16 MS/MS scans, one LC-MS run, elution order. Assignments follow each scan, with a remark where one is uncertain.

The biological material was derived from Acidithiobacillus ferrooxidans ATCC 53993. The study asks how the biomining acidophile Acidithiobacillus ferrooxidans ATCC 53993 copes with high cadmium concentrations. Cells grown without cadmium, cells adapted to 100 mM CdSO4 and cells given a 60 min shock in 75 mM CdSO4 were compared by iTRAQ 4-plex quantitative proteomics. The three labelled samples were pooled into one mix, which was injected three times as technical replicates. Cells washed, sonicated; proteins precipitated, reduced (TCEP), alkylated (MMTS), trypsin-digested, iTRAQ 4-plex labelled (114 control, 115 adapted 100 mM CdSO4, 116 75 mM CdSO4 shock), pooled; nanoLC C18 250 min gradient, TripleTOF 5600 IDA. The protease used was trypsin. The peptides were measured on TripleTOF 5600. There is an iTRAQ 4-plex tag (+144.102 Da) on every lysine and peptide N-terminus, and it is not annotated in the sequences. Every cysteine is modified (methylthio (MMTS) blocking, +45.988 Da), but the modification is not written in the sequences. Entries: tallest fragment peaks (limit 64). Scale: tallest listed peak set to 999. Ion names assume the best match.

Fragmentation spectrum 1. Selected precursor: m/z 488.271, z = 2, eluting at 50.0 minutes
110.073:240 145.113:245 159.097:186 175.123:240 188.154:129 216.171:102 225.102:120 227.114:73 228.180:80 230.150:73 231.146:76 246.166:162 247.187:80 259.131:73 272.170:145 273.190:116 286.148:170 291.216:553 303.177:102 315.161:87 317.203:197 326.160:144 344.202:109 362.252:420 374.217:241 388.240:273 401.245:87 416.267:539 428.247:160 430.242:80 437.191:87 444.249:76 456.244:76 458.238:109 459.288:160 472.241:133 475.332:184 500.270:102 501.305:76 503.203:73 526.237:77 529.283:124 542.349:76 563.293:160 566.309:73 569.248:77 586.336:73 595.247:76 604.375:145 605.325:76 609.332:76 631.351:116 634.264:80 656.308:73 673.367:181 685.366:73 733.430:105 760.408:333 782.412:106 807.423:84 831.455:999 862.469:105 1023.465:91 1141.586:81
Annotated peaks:
y6: 760.408
b2 +AS: 303.177
b3 +A: 374.217
b5 +LW: 673.367
y2-NH3: 286.148
a1: 188.154
Best candidate: ASALWQR, probability 90%
Formula: C41[13C]3H70N13[15N]O11
Share of listed intensity explained: 12%
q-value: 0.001
Protein: Chaperone protein HtpG (htpG, B5EQZ5)

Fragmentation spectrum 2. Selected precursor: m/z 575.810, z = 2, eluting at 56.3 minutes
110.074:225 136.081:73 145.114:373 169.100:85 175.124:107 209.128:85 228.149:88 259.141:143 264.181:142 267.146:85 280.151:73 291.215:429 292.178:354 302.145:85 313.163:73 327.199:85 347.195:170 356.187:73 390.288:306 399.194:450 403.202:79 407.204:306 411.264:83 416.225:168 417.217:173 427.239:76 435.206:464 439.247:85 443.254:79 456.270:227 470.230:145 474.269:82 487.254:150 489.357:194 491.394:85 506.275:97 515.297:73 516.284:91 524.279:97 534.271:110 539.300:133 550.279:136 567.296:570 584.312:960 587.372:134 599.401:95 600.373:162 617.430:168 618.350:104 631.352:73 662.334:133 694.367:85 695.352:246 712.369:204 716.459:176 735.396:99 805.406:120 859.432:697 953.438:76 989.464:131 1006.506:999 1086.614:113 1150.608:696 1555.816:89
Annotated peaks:
y4: 416.225
y5 +A: 487.254
y6 +P: 584.312
y7 +Q: 712.369
y8 +F: 859.432
b1 +F: 292.178
b2 +F: 439.247
b3 +Q: 567.296
b5 +PA: 735.396
y3-NH3: 302.145
y4-NH3: 399.194
y5-NH3: 470.230
y7-H2O: 694.367
y7-NH3: 695.352
b3-NH3: 550.279
a1: 264.181
a3: 539.300
precursor: 1150.608
Best candidate: FFQPAPSGR, probability 99%
Formula: C51[13C]3H79N14[15N]O13
Share of listed intensity explained: 42%
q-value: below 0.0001
Protein: Hsp20/alpha crystallin family protein (DN052_02620, A0A2W1K5L3)

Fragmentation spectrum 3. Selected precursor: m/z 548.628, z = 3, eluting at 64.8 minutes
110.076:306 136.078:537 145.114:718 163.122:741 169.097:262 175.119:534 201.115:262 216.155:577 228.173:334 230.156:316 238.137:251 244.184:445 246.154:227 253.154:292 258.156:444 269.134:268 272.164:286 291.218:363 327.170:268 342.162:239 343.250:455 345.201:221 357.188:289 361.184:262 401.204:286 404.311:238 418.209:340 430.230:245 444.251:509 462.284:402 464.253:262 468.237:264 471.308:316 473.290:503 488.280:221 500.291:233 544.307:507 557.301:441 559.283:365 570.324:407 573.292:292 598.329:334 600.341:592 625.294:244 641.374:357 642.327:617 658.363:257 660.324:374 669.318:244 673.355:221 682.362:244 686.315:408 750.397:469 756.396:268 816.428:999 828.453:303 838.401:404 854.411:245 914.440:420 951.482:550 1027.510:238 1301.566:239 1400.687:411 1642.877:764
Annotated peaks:
y1 +R: 175.119
y3 +QD: 418.209
y6 +LRE: 816.428
y11: 1400.687
b2 +VV: 343.250
b3 +Q: 471.308
b4 +E: 600.341
b6 +LD: 828.453
y5-NH3: 686.315
y7-NH3: 914.440
y8-NH3: 1027.510
y10-H2O^2+: 642.327
Best candidate: VVQELDLREQDR, probability 99%
Formula: C66[13C]3H118N21[15N]O24
Share of listed intensity explained: 24%
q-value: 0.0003
Protein: Protein-L-isoaspartate O-methyltransferase (DN052_15130, A0A2W1K0G0)

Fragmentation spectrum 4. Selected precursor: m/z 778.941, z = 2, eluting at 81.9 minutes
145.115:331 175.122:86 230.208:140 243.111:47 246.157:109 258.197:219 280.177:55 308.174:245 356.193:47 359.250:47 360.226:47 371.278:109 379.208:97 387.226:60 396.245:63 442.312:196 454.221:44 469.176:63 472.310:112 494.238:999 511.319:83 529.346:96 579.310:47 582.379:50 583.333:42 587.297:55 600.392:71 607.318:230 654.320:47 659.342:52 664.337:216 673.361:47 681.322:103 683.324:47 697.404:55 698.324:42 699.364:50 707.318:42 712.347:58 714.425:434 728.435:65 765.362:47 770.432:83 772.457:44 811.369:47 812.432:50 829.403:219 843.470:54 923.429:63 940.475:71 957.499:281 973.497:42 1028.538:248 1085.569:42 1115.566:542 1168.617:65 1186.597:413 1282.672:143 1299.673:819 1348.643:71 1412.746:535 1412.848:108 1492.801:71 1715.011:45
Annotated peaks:
y1 +R: 175.122
y2 +A: 246.157
y6: 714.425
y9 +AQD: 1028.538
y10 +S: 1115.566
y11 +A: 1186.597
b1 +I: 258.197
b2 +L: 371.278
b3 +A: 442.312
b4 +S: 529.346
b5 +A: 600.392
b6 +Q: 728.435
b7 +D: 843.470
b8 +N: 957.499
b9 +Q: 1085.569
y6-NH3: 697.404
y7-NH3: 812.432
y11-H2O: 1168.617
y12-NH3: 1282.672
b5-H2O: 582.379
b8-NH3: 940.475
precursor-NH3^2+: 770.432
NQL internal: 356.193
Best candidate: ILASAQDNQLIAR, probability 99%
Formula: C64[13C]3H117N20[15N]O21
Share of listed intensity explained: 39%
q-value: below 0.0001
Protein: IclR family transcriptional regulator (DN052_07845, A0A2W1K310)

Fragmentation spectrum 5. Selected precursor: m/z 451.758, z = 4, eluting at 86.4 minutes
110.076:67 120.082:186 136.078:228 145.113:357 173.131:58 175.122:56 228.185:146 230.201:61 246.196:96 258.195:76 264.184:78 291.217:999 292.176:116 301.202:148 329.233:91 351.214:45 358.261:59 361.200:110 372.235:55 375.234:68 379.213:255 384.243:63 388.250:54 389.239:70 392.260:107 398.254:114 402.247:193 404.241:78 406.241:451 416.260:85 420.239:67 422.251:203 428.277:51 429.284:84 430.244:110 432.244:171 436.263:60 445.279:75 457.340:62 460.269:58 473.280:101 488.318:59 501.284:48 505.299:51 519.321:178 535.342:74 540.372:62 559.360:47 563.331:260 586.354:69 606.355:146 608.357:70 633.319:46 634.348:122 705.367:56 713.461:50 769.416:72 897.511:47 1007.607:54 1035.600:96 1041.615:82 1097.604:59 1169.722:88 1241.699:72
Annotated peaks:
y1 +K: 291.217
y2 +D: 406.241
y3 +I: 519.321
y4 +S: 606.355
y5 +Y: 769.416
y6 +K: 1041.615
y8 +AE: 1241.699
b1 +F: 292.176
b2 +S: 379.213
b4 +AL: 563.331
b7 +AEK: 1035.600
b2-H2O: 361.200
b3-H2O: 432.244
b9-H2O^2+: 634.348
a1: 264.184
a2: 351.214
a3: 422.251
a7: 1007.607
EK internal: 402.247
KY internal: 436.263
AEK internal: 473.280
imm F: 120.082
imm Y: 136.078
Best candidate: FSALAEKYSIDK, probability 99%
Formula: C75[13C]9H134N17[15N]3O23
Share of listed intensity explained: 57%
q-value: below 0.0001
Protein: peptidylprolyl isomerase (DN052_05660, A0A2W1K680)

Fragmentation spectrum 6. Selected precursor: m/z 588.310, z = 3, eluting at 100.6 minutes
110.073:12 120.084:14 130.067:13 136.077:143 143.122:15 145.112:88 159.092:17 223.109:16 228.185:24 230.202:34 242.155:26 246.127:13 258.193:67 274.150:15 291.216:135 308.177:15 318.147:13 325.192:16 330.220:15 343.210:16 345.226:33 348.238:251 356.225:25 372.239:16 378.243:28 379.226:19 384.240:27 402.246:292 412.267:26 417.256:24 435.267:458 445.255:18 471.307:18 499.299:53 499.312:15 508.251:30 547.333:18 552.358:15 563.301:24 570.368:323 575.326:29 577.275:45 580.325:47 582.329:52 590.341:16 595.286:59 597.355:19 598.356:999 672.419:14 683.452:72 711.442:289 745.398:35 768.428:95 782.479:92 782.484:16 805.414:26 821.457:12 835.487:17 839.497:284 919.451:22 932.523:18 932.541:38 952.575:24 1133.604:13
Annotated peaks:
y1 +K: 291.216
y2 +S: 378.243
y4 +GF: 582.329
y5 +Y: 745.398
b1 +Y: 308.177
b3 +AE: 508.251
b4 +S: 595.286
b6 +PL: 805.414
b7 +N: 919.451
b4-H2O: 577.275
imm F: 120.084
imm Y: 136.077
Best candidate: YAESPLNVYGFSK, probability 80%; else YAESPLNVYFGSK, probability 10%

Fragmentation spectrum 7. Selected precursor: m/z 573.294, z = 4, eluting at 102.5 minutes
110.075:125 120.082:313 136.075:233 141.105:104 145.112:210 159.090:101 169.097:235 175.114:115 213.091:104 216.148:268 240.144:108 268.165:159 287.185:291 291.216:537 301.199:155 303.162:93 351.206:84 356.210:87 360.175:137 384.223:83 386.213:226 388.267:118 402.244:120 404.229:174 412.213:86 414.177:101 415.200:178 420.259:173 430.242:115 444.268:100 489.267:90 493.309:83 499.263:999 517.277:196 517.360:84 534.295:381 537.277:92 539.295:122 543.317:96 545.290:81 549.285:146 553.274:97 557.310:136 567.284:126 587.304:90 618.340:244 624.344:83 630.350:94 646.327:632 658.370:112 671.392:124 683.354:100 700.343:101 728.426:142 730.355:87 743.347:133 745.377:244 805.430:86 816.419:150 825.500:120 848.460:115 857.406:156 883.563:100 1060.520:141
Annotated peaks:
y1 +K: 291.216
y2 +E: 420.259
y3 +N: 534.295
y6 +NSI: 848.460
y8 +PD: 1060.520
b1 +A: 216.148
b2 +A: 287.185
b4 +PD: 499.263
b5 +F: 646.327
y2-H2O: 402.244
y3-NH3: 517.277
y4-NH3: 630.350
a5: 618.340
VAP internal: 268.165
PAVM(ox) internal: 415.200
imm F: 120.082
Best candidate: AAPDFVAPAVM(ox)PDNSINEK, probability 99%
Formula: C95[13C]6H160N24[15N]2O32S
Share of listed intensity explained: 45%
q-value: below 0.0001
Protein: Thioredoxin peroxidase (DN052_02080, A0A2W1KHJ0)

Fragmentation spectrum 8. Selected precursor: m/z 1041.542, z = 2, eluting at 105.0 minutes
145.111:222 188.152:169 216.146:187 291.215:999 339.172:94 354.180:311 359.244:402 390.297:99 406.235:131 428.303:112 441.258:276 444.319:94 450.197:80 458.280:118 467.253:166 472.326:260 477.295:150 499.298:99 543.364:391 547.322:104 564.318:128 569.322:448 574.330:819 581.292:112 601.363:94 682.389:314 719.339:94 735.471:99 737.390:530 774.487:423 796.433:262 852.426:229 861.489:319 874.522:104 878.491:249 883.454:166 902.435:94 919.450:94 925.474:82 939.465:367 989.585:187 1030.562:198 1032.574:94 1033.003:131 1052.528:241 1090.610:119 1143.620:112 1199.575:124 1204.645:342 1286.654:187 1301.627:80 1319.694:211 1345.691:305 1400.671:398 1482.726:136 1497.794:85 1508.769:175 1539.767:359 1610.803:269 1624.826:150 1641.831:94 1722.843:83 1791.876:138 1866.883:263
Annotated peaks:
y1 +K: 291.215
y2 +D: 406.235
y4 +PA: 574.330
y5 +Y: 737.390
y6 +D: 852.426
y7 +S: 939.465
y8 +L: 1052.528
y10 +SF: 1286.654
y11 +N: 1400.671
y13 +QL: 1641.831
b1 +A: 216.146
b3 +PQ: 441.258
b4 +Q: 569.322
b5 +L: 682.389
b6 +N: 796.433
b8 +SF: 1030.562
b9 +L: 1143.620
b11 +SD: 1345.691
b12 +Y: 1508.769
b15 +PAD: 1791.876
y13-NH3: 1624.826
y15-NH3^2+: 925.474
a1: 188.152
PQQ internal: 354.180
tag ion: 145.111
Best candidate: APQQLNSFLSDYPADK, probability 99%
Formula: C88[13C]6H144N22[15N]2O29
Share of listed intensity explained: 53%
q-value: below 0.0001
Protein: 5-methyltetrahydropteroyltriglutamate--homocysteine methyltransferase (metE, B5ELU7)

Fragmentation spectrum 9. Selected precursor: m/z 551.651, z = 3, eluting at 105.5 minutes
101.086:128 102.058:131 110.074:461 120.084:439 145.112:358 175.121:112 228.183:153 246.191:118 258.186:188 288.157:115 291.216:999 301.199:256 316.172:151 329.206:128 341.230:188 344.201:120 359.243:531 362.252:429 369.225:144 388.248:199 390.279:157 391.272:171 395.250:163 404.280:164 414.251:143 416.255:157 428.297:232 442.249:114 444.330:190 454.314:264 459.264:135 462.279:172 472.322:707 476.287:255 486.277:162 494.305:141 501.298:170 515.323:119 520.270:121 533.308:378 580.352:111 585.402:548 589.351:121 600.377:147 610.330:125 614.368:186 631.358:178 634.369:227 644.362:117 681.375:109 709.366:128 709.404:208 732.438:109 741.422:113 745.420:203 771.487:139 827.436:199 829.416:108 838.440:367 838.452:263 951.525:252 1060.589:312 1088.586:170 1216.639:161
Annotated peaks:
y1 +K: 291.216
y2 +A: 362.252
y3 +N: 476.287
y4 +G: 533.308
y5 +T: 634.369
b2 +IT: 359.243
b3 +I: 472.322
b4 +L: 585.402
y3-NH3: 459.264
b2-H2O: 341.230
b3-H2O: 454.314
b6-H2O: 771.487
a3: 444.330
Best candidate: ITILFGTETGNAK, probability 99%
Formula: C69[13C]6H125N17[15N]2O22
Share of listed intensity explained: 35%
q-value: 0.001

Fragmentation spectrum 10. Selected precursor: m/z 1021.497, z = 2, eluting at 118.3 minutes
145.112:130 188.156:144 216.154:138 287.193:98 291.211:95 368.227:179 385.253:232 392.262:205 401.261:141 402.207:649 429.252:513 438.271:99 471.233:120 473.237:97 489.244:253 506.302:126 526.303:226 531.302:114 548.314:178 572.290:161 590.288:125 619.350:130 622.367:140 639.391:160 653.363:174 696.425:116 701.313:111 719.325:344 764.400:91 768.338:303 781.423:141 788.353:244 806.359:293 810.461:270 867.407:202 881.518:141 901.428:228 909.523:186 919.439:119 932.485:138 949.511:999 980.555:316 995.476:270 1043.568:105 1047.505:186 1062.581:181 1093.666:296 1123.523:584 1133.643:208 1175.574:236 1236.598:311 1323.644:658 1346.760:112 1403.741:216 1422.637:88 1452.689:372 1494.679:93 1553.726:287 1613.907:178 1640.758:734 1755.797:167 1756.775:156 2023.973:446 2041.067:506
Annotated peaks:
y3 +PLR: 385.253
y4 +Y: 548.314
y5 +A: 619.350
y6 +C: 768.338
y7 +V: 867.407
y8 +Q: 995.476
y9 +Q: 1123.523
y10 +L: 1236.598
y11 +S: 1323.644
y12 +E: 1452.689
y13 +T: 1553.726
y14 +S: 1640.758
y15 +D: 1755.797
b3 +AAD: 402.207
b4 +S: 489.244
b5 +T: 590.288
b6 +E: 719.325
b7 +S: 806.359
b8 +L: 919.439
b9 +Q: 1047.505
b10 +Q: 1175.574
b13 +VCA: 1494.679
y3-NH3: 368.227
b4-H2O: 471.233
b6-H2O: 701.313
b7-H2O: 788.353
b8-H2O: 901.428
Best candidate: AADSTESLQQVCAYPLR, probability 99%
Formula: C83[13C]3H140N23[15N]O29S2
Share of listed intensity explained: 50%
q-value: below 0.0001
Protein: ATP-dependent dethiobiotin synthetase BioD (bioD, A0A2W1KFN9)

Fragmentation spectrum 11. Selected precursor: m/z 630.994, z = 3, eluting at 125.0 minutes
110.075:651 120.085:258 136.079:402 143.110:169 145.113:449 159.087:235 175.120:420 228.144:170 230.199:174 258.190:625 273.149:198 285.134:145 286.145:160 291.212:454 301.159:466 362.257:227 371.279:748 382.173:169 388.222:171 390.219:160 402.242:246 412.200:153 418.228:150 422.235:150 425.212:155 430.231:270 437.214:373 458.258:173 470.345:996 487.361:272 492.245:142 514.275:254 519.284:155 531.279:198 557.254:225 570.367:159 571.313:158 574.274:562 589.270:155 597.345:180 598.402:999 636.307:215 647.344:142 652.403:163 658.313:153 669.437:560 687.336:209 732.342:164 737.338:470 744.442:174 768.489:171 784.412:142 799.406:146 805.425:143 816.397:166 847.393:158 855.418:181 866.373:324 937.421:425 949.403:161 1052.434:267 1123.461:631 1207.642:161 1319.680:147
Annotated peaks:
y1 +R: 175.120
y3 +FD: 437.214
y4 +H: 574.274
y5 +Y: 737.338
y6 +E: 866.373
y7 +A: 937.421
y8 +D: 1052.434
y9 +A: 1123.461
b1 +I: 258.190
b2 +L: 371.279
b3 +V: 470.345
b4 +Q: 598.402
b5 +A: 669.437
y4-NH3: 557.254
b5-NH3: 652.403
a1: 230.199
HF internal: 285.134
Best candidate: ILVQAVADAEYHFDR, probability 99%
Formula: C83[13C]3H131N22[15N]O25
Share of listed intensity explained: 45%
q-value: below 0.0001
Protein: Probable cytosol aminopeptidase (pepA, B5EKZ2)

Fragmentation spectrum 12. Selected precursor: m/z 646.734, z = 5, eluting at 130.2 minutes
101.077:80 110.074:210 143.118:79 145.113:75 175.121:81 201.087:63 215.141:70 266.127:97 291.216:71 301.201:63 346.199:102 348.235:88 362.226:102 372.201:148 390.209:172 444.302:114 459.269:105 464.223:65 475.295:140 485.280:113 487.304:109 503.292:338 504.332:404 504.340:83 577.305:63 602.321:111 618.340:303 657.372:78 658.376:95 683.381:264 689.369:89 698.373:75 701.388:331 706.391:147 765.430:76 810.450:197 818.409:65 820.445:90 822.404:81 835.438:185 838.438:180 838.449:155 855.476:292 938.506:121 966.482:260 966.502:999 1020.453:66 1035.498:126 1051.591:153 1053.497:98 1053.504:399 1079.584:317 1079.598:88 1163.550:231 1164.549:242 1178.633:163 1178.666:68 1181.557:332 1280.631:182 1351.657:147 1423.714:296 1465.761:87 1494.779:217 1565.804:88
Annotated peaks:
y1 +R: 175.121
y3 +GK: 504.340
y5 +SD: 706.391
y6 +E: 835.438
y7 +M: 966.482
y8 +S: 1053.504
y9 +Q: 1181.557
y10 +V: 1280.631
y11 +A: 1351.657
b3 +SGT: 390.209
b4 +L: 503.292
b6 +PT: 701.388
b7 +H: 838.449
b8 +Q: 966.502
b9 +I: 1079.598
b10 +V: 1178.666
b11^2+ +G: 618.340
b13 +MG: 1423.714
b14 +A: 1494.779
b15 +A: 1565.804
y3-NH3: 487.304
y5-NH3: 689.369
y6-NH3: 818.409
y8-H2O: 1035.498
y9-H2O: 1163.550
y9-NH3: 1164.549
b3-H2O: 372.201
b4-H2O: 485.280
b6-H2O: 683.381
b7-H2O: 820.445
a4: 475.295
a7: 810.450
a8: 938.506
a9: 1051.591
AE internal: 201.087
PTHQ internal: 464.223
PTHQI internal: 577.305
imm H: 110.074
Best candidate: SGTLPTHQIVGMGAAAELAVQSMESDGKR, probability 99%
Formula: C130[13C]6H229N39[15N]2O45S2
Share of listed intensity explained: 70%
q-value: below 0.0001
Protein: Cysteine desulfurase IscS (iscS, A0A2W1KIH7)

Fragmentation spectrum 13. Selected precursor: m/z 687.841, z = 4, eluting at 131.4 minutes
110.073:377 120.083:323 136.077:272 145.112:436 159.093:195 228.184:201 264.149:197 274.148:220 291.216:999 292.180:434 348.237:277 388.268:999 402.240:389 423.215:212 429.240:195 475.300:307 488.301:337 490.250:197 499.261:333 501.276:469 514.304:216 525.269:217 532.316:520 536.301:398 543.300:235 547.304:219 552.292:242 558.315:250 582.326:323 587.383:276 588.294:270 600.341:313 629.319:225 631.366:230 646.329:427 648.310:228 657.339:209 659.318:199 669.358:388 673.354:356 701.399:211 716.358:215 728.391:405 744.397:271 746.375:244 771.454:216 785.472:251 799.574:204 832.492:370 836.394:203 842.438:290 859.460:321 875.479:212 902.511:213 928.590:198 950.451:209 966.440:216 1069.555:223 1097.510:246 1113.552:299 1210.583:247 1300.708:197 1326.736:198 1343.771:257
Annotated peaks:
y1 +K: 291.216
y2 +P: 388.268
y3 +S: 475.300
y4 +G: 532.316
b1 +F: 292.180
b2 +M: 423.215
b3 +L: 536.301
b4 +H: 673.354
b6 +YN: 950.451
b9^2+ +FPP: 646.329
y4-H2O: 514.304
imm H: 110.073
imm F: 120.083
imm Y: 136.077
Best candidate: FMLHYNFPPFSTGETGM(ox)VGSPK, probability 90%
Formula: C121[13C]6H186N28[15N]2O34S2
Share of listed intensity explained: 32%
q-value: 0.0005
Protein: Polyribonucleotide nucleotidyltransferase (pnp, B5EMD4)

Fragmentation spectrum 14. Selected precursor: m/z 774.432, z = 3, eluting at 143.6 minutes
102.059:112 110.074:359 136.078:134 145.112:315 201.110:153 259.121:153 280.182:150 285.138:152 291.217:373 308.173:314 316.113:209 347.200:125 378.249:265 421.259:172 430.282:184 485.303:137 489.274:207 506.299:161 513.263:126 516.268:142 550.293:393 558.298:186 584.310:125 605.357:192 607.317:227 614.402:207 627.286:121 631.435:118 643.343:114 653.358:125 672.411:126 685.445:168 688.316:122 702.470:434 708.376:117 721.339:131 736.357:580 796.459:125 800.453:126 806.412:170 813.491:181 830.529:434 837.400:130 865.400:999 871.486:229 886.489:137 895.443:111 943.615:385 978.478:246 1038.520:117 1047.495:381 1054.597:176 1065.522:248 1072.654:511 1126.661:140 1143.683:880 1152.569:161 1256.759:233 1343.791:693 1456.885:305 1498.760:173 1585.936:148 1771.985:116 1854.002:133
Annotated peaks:
y1 +K: 291.217
y4 +ALR: 631.435
y5 +A: 702.470
y6 +Q: 830.529
y7 +L: 943.615
y8 +E: 1072.654
y9 +A: 1143.683
y10 +I: 1256.759
y11 +S: 1343.791
y11^2+: 672.411
y12 +I: 1456.885
y13 +E: 1585.936
y15 +GE: 1771.985
y15^2+: 886.489
b1 +Y: 308.173
b2 +L: 421.259
b3 +E: 550.293
b4 +G: 607.317
b5 +E: 736.357
b6 +E: 865.400
b7 +I: 978.478
b8 +S: 1065.522
y2-NH3: 430.282
y4-NH3: 614.402
y5-NH3: 685.445
y6-NH3: 813.491
y9-NH3: 1126.661
b8-H2O: 1047.495
a1: 280.182
EGE internal: 316.113
imm Y: 136.078
Best candidate: YLEGEEISIAELQAALRK, probability 99%
Formula: C98[13C]6H173N25[15N]2O32
Share of listed intensity explained: 65%
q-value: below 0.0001
Protein: Elongation factor G (fusA, B5ELX6)

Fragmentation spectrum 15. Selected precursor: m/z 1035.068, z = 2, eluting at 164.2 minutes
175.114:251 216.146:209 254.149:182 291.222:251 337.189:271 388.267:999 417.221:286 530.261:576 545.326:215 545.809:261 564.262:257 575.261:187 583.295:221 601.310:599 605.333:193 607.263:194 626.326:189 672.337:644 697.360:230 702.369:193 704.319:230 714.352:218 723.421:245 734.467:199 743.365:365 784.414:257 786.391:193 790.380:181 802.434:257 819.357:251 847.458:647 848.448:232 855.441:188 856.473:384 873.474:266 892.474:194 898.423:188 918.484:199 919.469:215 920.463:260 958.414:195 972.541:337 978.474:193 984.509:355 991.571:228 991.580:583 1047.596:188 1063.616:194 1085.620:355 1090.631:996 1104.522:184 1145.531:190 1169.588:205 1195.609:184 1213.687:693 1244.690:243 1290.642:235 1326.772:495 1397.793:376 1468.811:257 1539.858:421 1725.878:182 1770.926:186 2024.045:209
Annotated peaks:
y8: 802.434
y9 +A: 873.474
y10 +V: 972.541
y11 +L: 1085.620
y12 +Q: 1213.687
y13 +I: 1326.772
y14 +A: 1397.793
y15 +A: 1468.811
y16 +A: 1539.858
b1 +A: 216.146
b4 +QGE: 530.261
b5 +A: 601.310
b6 +A: 672.337
b7 +A: 743.365
b8 +I: 856.473
b9 +Q: 984.509
y8-H2O: 784.414
y19-H2O^2+: 918.484
b5-H2O: 583.295
Best candidate: AQGEAAAIQLVAEATAAAIR, probability 99%
Formula: C86[13C]3H153N26[15N]O29
Share of listed intensity explained: 38%
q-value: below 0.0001

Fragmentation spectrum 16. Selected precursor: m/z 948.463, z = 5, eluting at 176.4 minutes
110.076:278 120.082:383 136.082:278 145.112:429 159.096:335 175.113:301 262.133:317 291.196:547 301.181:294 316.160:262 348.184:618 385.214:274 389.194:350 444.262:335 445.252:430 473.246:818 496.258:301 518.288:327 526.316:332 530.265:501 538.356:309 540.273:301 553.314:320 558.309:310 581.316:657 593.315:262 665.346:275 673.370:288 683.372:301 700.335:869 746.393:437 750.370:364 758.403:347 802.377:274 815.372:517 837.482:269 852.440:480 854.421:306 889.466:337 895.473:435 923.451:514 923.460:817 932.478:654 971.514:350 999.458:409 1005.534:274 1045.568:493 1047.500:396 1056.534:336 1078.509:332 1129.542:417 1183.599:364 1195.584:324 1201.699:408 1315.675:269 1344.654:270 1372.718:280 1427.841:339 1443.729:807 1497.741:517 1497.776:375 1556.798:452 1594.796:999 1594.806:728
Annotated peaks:
y6: 700.335
y7 +D: 815.372
y12: 1497.776
y13 +P: 1594.806
b4: 473.246
b5 +G: 530.265
b9: 999.458
b11 +KT: 1372.718
b12 +A: 1443.729
b13 +I: 1556.798
b14^2+ +F: 852.440
y3-NH3: 316.160
y15-NH3^2+: 889.466
a4: 445.252
imm F: 120.082
Best candidate: AAADGPAWDKTAIFITYDEGGGFWDSLPPKVVDDYGFGTR, probability 90%
Formula: C211[13C]9H317N50[15N]3O64
Share of listed intensity explained: 29%
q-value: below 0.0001